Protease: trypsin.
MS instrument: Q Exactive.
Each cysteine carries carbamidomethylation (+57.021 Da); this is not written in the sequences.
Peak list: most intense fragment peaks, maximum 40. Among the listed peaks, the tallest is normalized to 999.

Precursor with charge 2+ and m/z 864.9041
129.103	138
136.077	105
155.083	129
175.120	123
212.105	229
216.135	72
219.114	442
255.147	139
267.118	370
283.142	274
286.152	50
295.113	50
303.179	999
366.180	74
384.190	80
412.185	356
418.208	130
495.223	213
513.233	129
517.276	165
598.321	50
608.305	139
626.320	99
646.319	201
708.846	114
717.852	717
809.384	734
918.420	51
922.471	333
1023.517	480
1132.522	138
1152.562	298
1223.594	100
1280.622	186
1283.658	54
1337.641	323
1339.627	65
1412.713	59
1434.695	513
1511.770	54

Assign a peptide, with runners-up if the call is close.
YMPGGAETIYEVDQR, probability 99%

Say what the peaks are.
136.077 → immonium Y
155.083 → PG internal
175.120 → y1
212.105 → PGG internal
267.118 → a2
283.142 → PGGA internal
286.152 → y2-NH3
295.113 → b2
303.179 → y2
412.185 → PGGAE internal
418.208 → y3
513.233 → PGGAET internal
517.276 → y4
646.319 → y5
708.846 → y13-H2O++
717.852 → y13++
809.384 → y6
922.471 → y7
1023.517 → y8
1152.562 → y9
1223.594 → y10
1280.622 → y11
1337.641 → y12
1434.695 → y13

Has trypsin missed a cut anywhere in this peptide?
None.

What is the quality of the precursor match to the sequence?
m/z (calc) = 864.8985; error = +6.5 ppm.